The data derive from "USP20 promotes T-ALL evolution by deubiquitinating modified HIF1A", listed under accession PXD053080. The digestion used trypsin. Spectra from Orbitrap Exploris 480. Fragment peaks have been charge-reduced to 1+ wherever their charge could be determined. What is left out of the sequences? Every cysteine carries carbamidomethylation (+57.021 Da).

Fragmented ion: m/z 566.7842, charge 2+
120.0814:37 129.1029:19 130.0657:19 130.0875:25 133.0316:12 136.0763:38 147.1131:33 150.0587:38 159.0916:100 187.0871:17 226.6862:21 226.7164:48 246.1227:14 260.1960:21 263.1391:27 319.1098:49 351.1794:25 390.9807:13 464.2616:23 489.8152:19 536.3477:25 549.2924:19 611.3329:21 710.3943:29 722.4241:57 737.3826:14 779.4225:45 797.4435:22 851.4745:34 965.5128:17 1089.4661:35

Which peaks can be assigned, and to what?
y1 +M at 150.06, b3 +NVH at 351.18, b4 +I at 464.26, b5 +F at 611.33, b6 +V at 710.39, b7 +S at 797.44, b7-H2O at 779.42, b8-H2O at 965.51, imm(F) at 120.08, imm(W) at 159.09

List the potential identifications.
NVHIFVSWM (0.99)

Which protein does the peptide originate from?
ADP/ATP translocase 1 (SLC25A4, P12235), residues 207 to 215.

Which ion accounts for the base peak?
Peak m/z 159.0916 -> imm(W): the immonium ion of tryptophan.